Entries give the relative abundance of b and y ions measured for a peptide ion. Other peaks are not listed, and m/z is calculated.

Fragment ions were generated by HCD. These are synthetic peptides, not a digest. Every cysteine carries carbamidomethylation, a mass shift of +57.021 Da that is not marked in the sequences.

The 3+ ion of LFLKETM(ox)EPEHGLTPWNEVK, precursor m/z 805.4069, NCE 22
147.113; 324 = y1
246.181; 789 = y2
261.160; 719 = b2
374.244; 407 = b3
590.809; 474 = y10²⁺
631.381; 126 = b5
686.334; 632 = b11²⁺
703.857; 483 = y12²⁺
714.845; 247 = b12²⁺
771.387; 426 = b13²⁺
772.399; 606 = y6
821.911; 762 = b14²⁺
873.446; 386 = y7
879.464; 147 = b7
892.420; 376 = y15²⁺
956.941; 1000 = y16²⁺
963.477; 247 = b16²⁺
1008.507; 308 = b8
1020.988; 911 = y17²⁺
1043.552; 393 = y9
1077.530; 337 = y18²⁺
1085.020; 895 = b18²⁺
1134.554; 345 = b19²⁺
1234.602; 147 = b10

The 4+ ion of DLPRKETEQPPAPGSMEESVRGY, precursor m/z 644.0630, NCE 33
182.081; 195 = y1
229.118; 85 = b2
239.103; 79 = y2
291.156; 36 = y5²⁺
326.171; 18 = b3
366.524; 14 = b9³⁺
395.204; 231 = y3
482.272; 22 = b4
485.719; 23 = y8²⁺
494.272; 191 = y4
506.263; 14 = b14³⁺
535.274; 28 = b15³⁺
549.283; 111 = b9²⁺
581.304; 644 = y5
597.809; 141 = b10²⁺
606.272; 89 = y11²⁺
646.336; 99 = b11²⁺
681.854; 1000 = b12²⁺
710.347; 772 = y6
758.891; 208 = b14²⁺
802.407; 416 = b15²⁺
839.389; 540 = y7
867.928; 94 = b16²⁺
932.449; 37 = b17²⁺
969.500; 29 = b8
970.430; 79 = y8
1057.462; 29 = y9
1097.559; 146 = b9
1114.483; 53 = y10
1362.701; 46 = b12

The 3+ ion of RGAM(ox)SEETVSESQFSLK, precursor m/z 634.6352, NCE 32
147.113; 138 = y1
214.130; 6 = b2
216.605; 14 = b4²⁺
260.121; 15 = b5²⁺
260.197; 79 = y2
285.167; 36 = b3
324.642; 51 = b6²⁺
347.229; 217 = y3
355.198; 13 = y6²⁺
389.163; 47 = b7²⁺
432.202; 214 = b4
439.687; 165 = b8²⁺
463.235; 15 = y8²⁺
489.221; 16 = b9²⁺
494.297; 208 = y4
512.769; 7 = y9²⁺
519.234; 154 = b5
532.737; 43 = b10²⁺
597.259; 14 = b11²⁺
622.356; 85 = y5
640.775; 9 = b12²⁺
648.277; 345 = b6
704.804; 6 = b13²⁺
709.388; 458 = y6
777.320; 387 = b7
778.338; 126 = b14²⁺
838.430; 251 = y7
878.367; 488 = b8
925.463; 1000 = y8
977.436; 150 = b9
1024.531; 133 = y9
1064.468; 22 = b10
1125.579; 50 = y10
1193.510; 13 = b11
1254.621; 22 = y11

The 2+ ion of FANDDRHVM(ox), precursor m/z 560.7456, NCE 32
166.053; 1000 = y1
219.113; 349 = b2
428.688; 339 = b7²⁺
478.223; 315 = b8²⁺
487.211; 385 = y8²⁺
673.309; 136 = y5
719.311; 209 = b6
788.336; 209 = y6
856.370; 471 = b7
902.378; 537 = y7
955.438; 319 = b8
973.416; 287 = y8

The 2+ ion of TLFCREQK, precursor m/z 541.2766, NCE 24
147.113; 441 = y1
215.139; 636 = b2
275.171; 210 = y2
434.211; 1000 = y6²⁺
490.753; 240 = y7²⁺
560.315; 103 = y4
720.346; 338 = y5
807.382; 385 = b6
867.414; 797 = y6
935.440; 315 = b7

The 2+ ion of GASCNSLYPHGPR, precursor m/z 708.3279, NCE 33
129.066; 36 = b2
175.119; 151 = y1
216.098; 59 = b3
272.172; 49 = y2
329.193; 214 = y3
466.252; 55 = y4
563.305; 1000 = y5
726.368; 544 = y6
839.452; 212 = y7
926.484; 272 = y8
1040.527; 259 = y9
1200.558; 52 = y10

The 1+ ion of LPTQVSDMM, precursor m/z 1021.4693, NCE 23
211.144; 38 = b2
281.099; 19 = y2
312.192; 22 = b3
440.250; 379 = b4
539.319; 966 = b5
582.226; 34 = y5
626.351; 277 = b6
710.285; 128 = y6
741.378; 716 = b7
811.332; 97 = y7
872.418; 1000 = b8
908.385; 240 = y8

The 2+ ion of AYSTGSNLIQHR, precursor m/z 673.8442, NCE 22
175.119; 111 = y1
235.108; 174 = b2
312.178; 210 = y2
322.140; 73 = b3
440.236; 328 = y3
462.754; 57 = y8²⁺
480.209; 21 = b5
513.278; 304 = y9²⁺
553.320; 254 = y4
556.794; 1000 = y10²⁺
638.326; 173 = y11²⁺
666.405; 88 = y5
780.448; 113 = y6
794.368; 108 = b8
867.480; 112 = y7
907.452; 73 = b9
924.501; 298 = y8
1025.549; 176 = y9
1035.510; 53 = b10
1112.581; 329 = y10
1172.569; 81 = b11

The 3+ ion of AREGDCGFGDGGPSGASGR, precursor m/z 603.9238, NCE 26
175.119; 14 = y1
228.146; 47 = b2
232.140; 48 = y2
316.162; 1000 = y7²⁺
319.172; 139 = y3
344.672; 202 = y8²⁺
357.188; 7 = b3
373.183; 107 = y9²⁺
373.648; 78 = b7²⁺
390.210; 117 = y4
414.210; 7 = b4
430.696; 61 = y10²⁺
447.182; 88 = b8²⁺
447.231; 348 = y5
459.207; 154 = y11²⁺
475.693; 57 = b9²⁺
529.237; 121 = b5
532.741; 63 = y12²⁺
533.206; 106 = b10²⁺
534.263; 274 = y6
561.252; 18 = y13²⁺
561.717; 92 = b11²⁺
590.228; 147 = b12²⁺
631.316; 872 = y7
638.754; 22 = b13²⁺
641.267; 20 = y14²⁺
682.270; 37 = b14²⁺
688.337; 236 = y8
710.781; 21 = b15²⁺
745.359; 389 = y9
746.289; 421 = b7
791.813; 7 = y17²⁺
860.386; 162 = y10
893.357; 301 = b8
917.407; 388 = y11
950.378; 124 = b9
1064.476; 23 = y12
1065.405; 151 = b10
1122.427; 128 = b11
1179.448; 295 = b12

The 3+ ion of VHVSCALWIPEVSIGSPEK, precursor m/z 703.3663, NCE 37
147.113; 265 = y1
187.108; 83 = y3²⁺
237.135; 452 = b2
336.203; 257 = b3
373.208; 717 = y3
423.235; 123 = b4
460.240; 238 = y4
477.237; 59 = b8²⁺
517.262; 498 = y5
521.774; 296 = y10²⁺
583.266; 114 = b5
630.346; 222 = y6
654.303; 630 = b6
717.378; 552 = y7
767.387; 1000 = b7
816.446; 380 = y8
945.489; 227 = y9
953.466; 395 = b8
1042.542; 949 = y10
1066.550; 109 = b9
1155.626; 54 = y11

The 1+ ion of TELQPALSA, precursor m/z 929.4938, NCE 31
177.087; 56 = y2
231.098; 554 = b2
290.171; 138 = y3
344.182; 250 = b3
361.208; 136 = y4
458.261; 1000 = y5
472.240; 130 = b4
569.293; 18 = b5
586.320; 23 = y6
640.330; 94 = b6
753.414; 59 = b7
840.446; 19 = b8

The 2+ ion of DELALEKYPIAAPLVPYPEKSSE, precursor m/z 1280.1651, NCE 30
245.077; 89 = b2
358.161; 180 = b3
429.198; 349 = b4
450.219; 113 = y4
542.282; 167 = b5
579.262; 18 = y5
671.325; 198 = b6
676.315; 526 = y6
706.377; 25 = b13²⁺
799.420; 58 = b7
799.427; 58 = y15²⁺
839.378; 52 = y7
936.431; 1000 = y8
945.006; 45 = y17²⁺
962.483; 515 = b8
1009.528; 17 = y18²⁺
1035.499; 111 = y9
1059.536; 37 = b9
1066.070; 38 = y19²⁺
1101.588; 40 = y20²⁺
1158.130; 35 = y21²⁺
1163.122; 45 = b21²⁺
1172.620; 54 = b10
1222.652; 86 = y22²⁺
1243.657; 71 = b11
1245.636; 211 = y11
1314.694; 95 = b12
1316.673; 63 = y12
1387.710; 48 = y13
1597.847; 68 = y15
1623.899; 33 = b15